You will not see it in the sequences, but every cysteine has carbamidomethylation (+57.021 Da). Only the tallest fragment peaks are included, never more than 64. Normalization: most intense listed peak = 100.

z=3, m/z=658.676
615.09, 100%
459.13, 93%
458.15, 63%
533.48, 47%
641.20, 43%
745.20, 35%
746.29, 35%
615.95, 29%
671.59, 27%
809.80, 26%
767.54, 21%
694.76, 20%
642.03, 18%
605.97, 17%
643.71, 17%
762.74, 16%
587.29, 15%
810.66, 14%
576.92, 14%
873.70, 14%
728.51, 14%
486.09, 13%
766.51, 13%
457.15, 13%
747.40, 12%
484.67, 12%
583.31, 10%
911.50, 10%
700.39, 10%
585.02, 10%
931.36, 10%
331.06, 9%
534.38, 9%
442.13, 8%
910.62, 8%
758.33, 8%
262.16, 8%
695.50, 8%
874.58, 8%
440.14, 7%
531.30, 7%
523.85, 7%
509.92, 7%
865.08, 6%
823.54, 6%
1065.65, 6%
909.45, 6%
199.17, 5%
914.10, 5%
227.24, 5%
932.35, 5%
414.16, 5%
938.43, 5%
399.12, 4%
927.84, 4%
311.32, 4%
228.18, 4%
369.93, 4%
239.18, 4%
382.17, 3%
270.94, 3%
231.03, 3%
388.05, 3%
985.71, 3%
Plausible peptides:
#1 LS[Formyl]QEFLYPHLNFPNVK (confidence 0.50)
#2 [Formyl]-LSQEFLYPHLNFPNVK (confidence 0.35)
Protein match: Transcription regulatory protein SNF12 (SNF12, P53628)
Protein positions: 108-123
Protein's organism: Saccharomyces cerevisiae
Precursor neutral mass: 1973.006 Da
Identified fragments for the leading candidate: {"y4-NH3": 440.14, "y4": 457.15, "a4": 458.15, "y8++": 484.67, "b4": 486.09, "y9++": 533.48, "y5-NH3": 587.29, "y10++ or b5-H2O": 615.09, "y11++": 671.59, "y12++": 745.20, "y13++": 809.80, "y14++": 873.70, "b7": 909.45, "y15++": 931.36, "y9": 1065.65}

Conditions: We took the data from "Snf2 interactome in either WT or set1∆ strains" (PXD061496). The material is from Saccharomyces cerevisiae. Recorded for this sample: material: Snf2-GFP affinity purification; extract: GFP nanobody pull-down, in-gel trypsin digest. The sample was digested using trypsin. Measurements were performed with Orbitrap Fusion as the instrument. Fragment masses are of low resolution, good to about 0.5 m/z.